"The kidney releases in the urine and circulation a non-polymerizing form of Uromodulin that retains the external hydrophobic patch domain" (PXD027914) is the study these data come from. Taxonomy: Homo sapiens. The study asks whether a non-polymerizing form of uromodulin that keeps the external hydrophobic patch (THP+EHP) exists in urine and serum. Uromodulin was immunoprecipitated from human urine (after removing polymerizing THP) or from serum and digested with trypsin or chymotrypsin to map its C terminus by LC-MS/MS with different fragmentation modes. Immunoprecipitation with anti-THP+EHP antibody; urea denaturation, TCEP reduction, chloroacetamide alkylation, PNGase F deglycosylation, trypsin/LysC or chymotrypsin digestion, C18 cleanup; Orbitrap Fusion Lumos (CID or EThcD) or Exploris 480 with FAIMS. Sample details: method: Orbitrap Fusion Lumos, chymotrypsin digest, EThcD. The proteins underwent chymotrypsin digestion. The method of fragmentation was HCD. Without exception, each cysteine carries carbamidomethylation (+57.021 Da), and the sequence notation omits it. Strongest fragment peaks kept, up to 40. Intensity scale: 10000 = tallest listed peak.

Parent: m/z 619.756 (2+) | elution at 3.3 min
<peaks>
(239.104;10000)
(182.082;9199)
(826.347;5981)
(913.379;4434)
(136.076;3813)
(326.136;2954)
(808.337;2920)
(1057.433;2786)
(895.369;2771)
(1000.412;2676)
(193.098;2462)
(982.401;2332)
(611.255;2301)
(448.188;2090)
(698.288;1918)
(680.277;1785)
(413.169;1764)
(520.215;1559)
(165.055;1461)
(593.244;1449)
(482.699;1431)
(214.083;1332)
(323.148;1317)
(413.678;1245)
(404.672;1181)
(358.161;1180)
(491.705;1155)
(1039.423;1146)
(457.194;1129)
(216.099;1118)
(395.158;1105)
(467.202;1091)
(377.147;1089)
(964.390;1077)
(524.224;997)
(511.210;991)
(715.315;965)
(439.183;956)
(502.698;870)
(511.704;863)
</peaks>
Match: GQHGSGSSQSSGY (near certain)
Molecular formula: C48H71N17O22
Monoisotopic mass: 1237.4960 Da
Share of listed intensity explained: 83%
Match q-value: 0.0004
Observed mass: 1237.497 Da
Residues whose order the peaks leave open: G1-H3, G4-S5
Fragment assignments:
<peaks>
(239.104;10000) y2
(182.082;9199) y1
(826.347;5981) b9
(913.379;4434) b10
(136.076;3813) Y immonium
(326.136;2954) y3
(808.337;2920) b9-18
(1057.433;2786) b12
(895.369;2771) b10-18
(1000.412;2676) b11
(193.098;2462) unassigned
(982.401;2332) b11-18
(611.255;2301) b7
(448.188;2090) b10-18^2
(698.288;1918) b8
(680.277;1785) b8-18
(413.169;1764) y4
(520.215;1559) b12-18^2
(165.055;1461) unassigned
(593.244;1449) b7-18
(482.699;1431) unassigned
(214.083;1332) unassigned
(323.148;1317) b3
(413.678;1245) b9^2
(404.672;1181) b9-18^2
(358.161;1180) unassigned
(491.705;1155) b11-18^2
(1039.423;1146) b12-18
(457.194;1129) b10^2
(216.099;1118) int(SQ)
(395.158;1105) y4-18
(467.202;1091) b5
(377.147;1089) unassigned
(964.390;1077) unassigned
(524.224;997) b6
(511.210;991) unassigned
(715.315;965) unassigned
(439.183;956) unassigned
(502.698;870) unassigned
(511.704;863) unassigned
</peaks>